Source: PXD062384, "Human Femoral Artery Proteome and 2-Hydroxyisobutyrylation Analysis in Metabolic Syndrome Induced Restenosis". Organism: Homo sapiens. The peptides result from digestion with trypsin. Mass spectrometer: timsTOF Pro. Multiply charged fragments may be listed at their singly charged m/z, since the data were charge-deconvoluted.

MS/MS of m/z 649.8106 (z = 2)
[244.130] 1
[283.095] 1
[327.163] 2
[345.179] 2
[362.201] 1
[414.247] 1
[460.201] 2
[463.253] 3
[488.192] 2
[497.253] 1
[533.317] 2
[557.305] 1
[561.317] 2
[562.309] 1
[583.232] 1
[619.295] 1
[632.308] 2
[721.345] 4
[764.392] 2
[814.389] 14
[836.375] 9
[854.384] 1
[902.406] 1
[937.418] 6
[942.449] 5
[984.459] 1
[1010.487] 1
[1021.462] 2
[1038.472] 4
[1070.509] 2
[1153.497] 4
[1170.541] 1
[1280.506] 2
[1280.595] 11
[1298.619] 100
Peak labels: y3 +TNK 362.201, y4 +T 463.253, b4 414.247, b5 +F 561.317, b6 +C(cam) 721.345, b7 +D 836.375, b8 +T 937.418, b9 +T 1038.472, y2-NH3 244.130, y3-NH3 345.179, a5 533.317, precursor 1298.619
Best candidate: RSLGFC(cam)DTTNK 99%
Mass error: -1.4 ppm
Backbone bonds with an ion: 6 of 10
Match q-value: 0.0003
Protein's organism: Homo sapiens
Order not fixed by the main ion series: R1-G4, N10-K11